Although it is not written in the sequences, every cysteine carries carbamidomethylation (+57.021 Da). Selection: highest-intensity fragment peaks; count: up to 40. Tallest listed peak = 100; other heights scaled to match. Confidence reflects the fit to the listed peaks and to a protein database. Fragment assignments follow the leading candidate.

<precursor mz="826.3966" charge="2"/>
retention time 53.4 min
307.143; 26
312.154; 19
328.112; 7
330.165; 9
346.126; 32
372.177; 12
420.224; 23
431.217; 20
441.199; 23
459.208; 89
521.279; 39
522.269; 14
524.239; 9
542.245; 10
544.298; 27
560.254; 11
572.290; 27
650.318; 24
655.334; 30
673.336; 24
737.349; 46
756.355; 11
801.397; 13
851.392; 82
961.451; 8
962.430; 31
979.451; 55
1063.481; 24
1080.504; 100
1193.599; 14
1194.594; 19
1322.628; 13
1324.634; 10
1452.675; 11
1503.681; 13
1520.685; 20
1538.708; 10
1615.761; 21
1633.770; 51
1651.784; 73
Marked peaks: y2 = 307.143 | b3-H2O = 312.154 | int(SEE-H2O) = 328.112 | b3 = 330.165 | int(SEE) = 346.126 | int(EEL) = 372.177 | y3 = 420.224 | b4-H2O = 441.199 | b4 = 459.208 | y4 = 521.279 | a5 = 544.298 | b5 = 572.290 | y5 = 650.318 | b6-H2O = 655.334 | b6 = 673.336 | y6 = 737.349 | b7 = 801.397 | y7 = 851.392 | y8-H2O = 961.451 | y8-NH3 = 962.430 | y8 = 979.451 | y9-NH3 = 1063.481 | y9 = 1080.504 | y10 = 1193.599 | y10 M+1 = 1194.594 | y11 = 1322.628 | y13-H2O = 1520.685 | y13 = 1538.708 | parent = 1651.784
Best hit: LSEELTQNSETLCK
Confidence in the match: high
Other contenders: none in contention
Modifications: only the fixed ones
Molecular formula: C67H114N18O28S
Calculated mass: 1650.7771 Da
Matched intensity: 84%
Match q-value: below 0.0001
From protein: Protein sey1 (sey1, Q9UTE0)
Location: 434-447
Taxon: Schizosaccharomyces pombe
Observed mass: 1650.779 Da
Order not fixed by the main ion series: S2-E3, C13-K14

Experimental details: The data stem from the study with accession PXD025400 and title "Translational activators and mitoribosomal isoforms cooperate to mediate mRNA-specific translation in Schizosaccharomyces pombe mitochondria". Source organism: Schizosaccharomyces pombe 927. Conditions of this sample: material: mitochondria; extract: anti-cMyc immunoprecipitate. Digestion was done with trypsin. Measured on timsTOF Pro.